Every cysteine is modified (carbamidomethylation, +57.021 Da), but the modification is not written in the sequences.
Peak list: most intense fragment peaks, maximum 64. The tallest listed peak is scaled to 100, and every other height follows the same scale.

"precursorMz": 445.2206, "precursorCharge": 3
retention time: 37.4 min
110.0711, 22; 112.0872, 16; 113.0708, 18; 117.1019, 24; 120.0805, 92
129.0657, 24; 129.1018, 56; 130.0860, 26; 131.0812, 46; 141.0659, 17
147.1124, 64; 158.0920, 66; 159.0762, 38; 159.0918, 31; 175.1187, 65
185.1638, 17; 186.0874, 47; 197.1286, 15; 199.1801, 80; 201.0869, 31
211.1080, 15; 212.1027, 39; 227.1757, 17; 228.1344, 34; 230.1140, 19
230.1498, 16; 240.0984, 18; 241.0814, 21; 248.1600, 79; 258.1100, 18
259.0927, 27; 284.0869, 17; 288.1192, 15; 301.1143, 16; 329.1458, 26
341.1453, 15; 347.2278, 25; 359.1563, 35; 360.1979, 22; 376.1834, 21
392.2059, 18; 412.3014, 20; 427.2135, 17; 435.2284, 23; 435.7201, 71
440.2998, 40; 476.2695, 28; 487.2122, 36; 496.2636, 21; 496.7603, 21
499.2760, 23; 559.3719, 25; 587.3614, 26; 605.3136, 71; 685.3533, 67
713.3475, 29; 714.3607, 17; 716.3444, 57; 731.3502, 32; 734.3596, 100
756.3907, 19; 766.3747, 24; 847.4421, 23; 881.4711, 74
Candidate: ASAEQIEEEVTK
How sure: near certain, 99%
Lower-ranked matches: n/a
Modifications: none
Cleavages seen: 10 of 11
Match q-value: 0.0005
Stretches of unproven order: A1-S2
Labelled peaks: 129.10 (y1-H2O+), 130.09 (y1-NH3+), 131.08 (a2+), 141.07 (b2-H2O+), 147.11 (y1+), 159.08 (b2+), 212.10 (b3-H2O+), 230.11 (b3+), 230.15 (y2-H2O+), 248.16 (y2+), 288.12 (int(SAE)), 329.15 (int(AEQ)), 341.15 (b4-H2O+), 347.23 (y3+), 359.16 (b4+), 476.27 (y4+), 487.21 (b5+), 605.31 (y5+), 716.34 (y6-H2O+), 734.36 (y6+), 847.44 (y7+)

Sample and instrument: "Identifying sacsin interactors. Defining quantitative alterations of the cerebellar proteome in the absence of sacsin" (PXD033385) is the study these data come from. Species in the dataset: Homo sapiens and Mus musculus. The sample: strain: C57BL/6; material: cerebellum; genotype: wild type; extract: whole tissue lysate (8 M urea); method: Orbitrap Exploris 480. The protease used was trypsin. For these spectra the fragmentation method was HCD.